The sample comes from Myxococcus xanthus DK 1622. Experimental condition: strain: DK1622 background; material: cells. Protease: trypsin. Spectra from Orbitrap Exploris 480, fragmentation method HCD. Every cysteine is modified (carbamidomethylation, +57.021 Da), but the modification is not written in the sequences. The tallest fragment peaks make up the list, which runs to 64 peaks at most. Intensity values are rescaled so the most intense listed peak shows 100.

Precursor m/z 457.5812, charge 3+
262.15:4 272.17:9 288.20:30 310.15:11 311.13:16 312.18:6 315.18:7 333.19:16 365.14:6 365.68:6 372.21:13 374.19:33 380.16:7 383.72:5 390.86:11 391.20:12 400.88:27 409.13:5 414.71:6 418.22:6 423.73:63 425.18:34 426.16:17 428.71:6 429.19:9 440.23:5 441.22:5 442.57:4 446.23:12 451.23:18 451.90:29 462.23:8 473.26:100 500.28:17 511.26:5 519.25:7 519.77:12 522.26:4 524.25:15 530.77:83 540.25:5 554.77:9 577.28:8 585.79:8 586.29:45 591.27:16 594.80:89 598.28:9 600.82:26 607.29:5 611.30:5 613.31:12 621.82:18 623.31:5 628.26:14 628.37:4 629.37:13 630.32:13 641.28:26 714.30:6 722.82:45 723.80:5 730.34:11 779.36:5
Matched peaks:
288.20	y2
315.18	b3-H2O
333.19	b3
383.72	y6++
428.71	b8++
511.26	y9-NH3++
613.31	y11-NH3++
621.82	y11++
629.37	y5
Interpretation: KGFSANHNQVLR - 98%
Elemental formula: C59H95N21O17
Calculated mass: 1369.7215 Da
Precursor mass error: +0.2 ppm
Matched intensity: 10%
Bond coverage: 6 of 11